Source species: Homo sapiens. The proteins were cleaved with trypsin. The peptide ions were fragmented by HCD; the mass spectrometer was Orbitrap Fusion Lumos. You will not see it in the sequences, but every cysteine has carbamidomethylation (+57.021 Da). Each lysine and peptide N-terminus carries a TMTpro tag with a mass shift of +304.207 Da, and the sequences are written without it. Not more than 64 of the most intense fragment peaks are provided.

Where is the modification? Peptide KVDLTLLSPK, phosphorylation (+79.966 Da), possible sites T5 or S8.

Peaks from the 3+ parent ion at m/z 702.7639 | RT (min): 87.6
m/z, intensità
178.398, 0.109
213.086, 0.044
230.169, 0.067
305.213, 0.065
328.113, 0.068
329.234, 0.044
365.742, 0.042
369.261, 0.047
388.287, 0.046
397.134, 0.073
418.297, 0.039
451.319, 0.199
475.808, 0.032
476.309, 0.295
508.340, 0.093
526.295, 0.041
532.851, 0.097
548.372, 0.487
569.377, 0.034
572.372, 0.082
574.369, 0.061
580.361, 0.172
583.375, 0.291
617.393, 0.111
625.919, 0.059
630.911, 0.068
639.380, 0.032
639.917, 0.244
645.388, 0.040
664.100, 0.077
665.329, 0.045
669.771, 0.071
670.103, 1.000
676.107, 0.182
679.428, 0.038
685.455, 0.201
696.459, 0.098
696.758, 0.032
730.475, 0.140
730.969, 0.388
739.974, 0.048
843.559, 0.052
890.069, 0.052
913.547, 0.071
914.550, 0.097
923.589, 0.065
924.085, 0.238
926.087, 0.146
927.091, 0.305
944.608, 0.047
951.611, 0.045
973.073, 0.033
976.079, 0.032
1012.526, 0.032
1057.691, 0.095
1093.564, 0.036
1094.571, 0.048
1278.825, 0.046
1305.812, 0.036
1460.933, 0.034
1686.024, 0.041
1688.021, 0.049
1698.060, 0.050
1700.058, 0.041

What is seen for b5^2 at 583.375, b6^2 at 639.917 and b7^2 at 696.459 fits S8 and does not fit T5. The site turns out to be S8: KVDLTLLS(ph)PK.

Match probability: 99%
Labelled peaks: 451.319 y1, 548.372 y2, 369.261 b1^2, 951.611 b3, 476.309 b3^2, 532.851 b4^2, 583.375 b5^2, 1278.825 b6, 639.917 b6^2, 696.459 b7^2, 617.393 y3-H3PO4, 730.475 y4-H3PO4, 365.742 y4-H3PO4^2, 843.559 y5-H3PO4, 944.608 y6-H3PO4, 1057.691 y7-H3PO4, 574.369 b5-H2O^2, 630.911 b6-H2O^2, 1460.933 b8-H3PO4, 730.969 b8-H3PO4^2, 670.103 p-H3PO4^3, 696.758 p-H2O^3, 305.213 intact tag